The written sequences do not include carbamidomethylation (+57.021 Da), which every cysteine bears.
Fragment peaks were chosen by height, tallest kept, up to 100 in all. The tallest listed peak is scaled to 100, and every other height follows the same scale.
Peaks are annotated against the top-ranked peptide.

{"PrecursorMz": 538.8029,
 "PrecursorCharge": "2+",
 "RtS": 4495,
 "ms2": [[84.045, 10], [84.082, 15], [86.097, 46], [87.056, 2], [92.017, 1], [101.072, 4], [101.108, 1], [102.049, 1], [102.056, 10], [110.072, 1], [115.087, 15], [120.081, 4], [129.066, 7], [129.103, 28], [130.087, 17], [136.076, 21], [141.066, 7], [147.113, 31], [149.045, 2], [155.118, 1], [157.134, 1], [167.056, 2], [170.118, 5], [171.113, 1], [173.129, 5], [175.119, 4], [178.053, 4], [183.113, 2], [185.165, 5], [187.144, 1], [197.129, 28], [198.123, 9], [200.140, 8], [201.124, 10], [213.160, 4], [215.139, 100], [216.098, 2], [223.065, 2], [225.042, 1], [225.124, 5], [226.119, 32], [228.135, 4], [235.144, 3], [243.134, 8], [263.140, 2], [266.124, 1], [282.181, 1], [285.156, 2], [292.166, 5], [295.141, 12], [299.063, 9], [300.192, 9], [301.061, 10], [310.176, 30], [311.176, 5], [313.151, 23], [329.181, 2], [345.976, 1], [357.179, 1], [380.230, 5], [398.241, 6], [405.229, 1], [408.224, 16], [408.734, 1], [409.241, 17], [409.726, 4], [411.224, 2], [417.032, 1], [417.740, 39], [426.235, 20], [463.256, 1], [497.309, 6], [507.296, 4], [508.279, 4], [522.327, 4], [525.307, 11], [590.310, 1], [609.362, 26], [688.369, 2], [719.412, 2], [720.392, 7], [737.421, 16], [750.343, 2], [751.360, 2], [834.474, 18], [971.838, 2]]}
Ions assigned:
ion	m/z
y1	147.113
y2	310.176
y3	409.241
y4	522.327
y5	609.362
y6	737.421
y7	834.474
y7^2	417.740
b2	243.134
y1-H2O	129.103
y1-NH3	130.087
y2-H2O	292.166
y6-H2O	719.412
y6-NH3	720.392
y7-H2O^2	408.734
b2-H2O	225.124
a1	102.056
a2	215.139
internal SI-CO	173.129
internal SI-H2O	183.113
internal IV-CO	185.165
internal PQ-CO	198.123
internal SI	201.124
internal IV	213.160
internal QS	216.098
internal PQ	226.119
internal VY-CO	235.144
internal VY	263.140
internal SIV-H2O	282.181
internal PQS-H2O	295.141
internal SIV	300.192
internal PQS	313.151
internal QSI	329.181
internal LPQS	426.235
internal SIVY	463.256
internal PQSIV	525.307
internal PQSIVY	688.369
E-H2O immonium	84.045
K-NH3 immonium	84.082
L/I immonium	86.097
Q immonium	101.072
K immonium	101.108
Y immonium	136.076
Match: ELPQSIVYK
Match confidence: 99%
Calculated mass: 1075.5914 Da | Precursor mass error: -0.1 ppm | Share of listed intensity explained: 76% | Cleavages seen: 7 of 8 | Source protein: EGF-containing fibulin-like extracellular matrix protein 1 (EFEMP1, Q12805) | Location: 388-396 | Protein's organism: Homo sapiens

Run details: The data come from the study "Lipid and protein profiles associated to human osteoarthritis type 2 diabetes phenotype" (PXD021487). The sample was taken from Homo sapiens. Conditions of this sample: material: cartilage; clinical group: osteoarthritis. Enzyme: trypsin. Note that the data were acquired on Q Exactive with HCD fragmentation.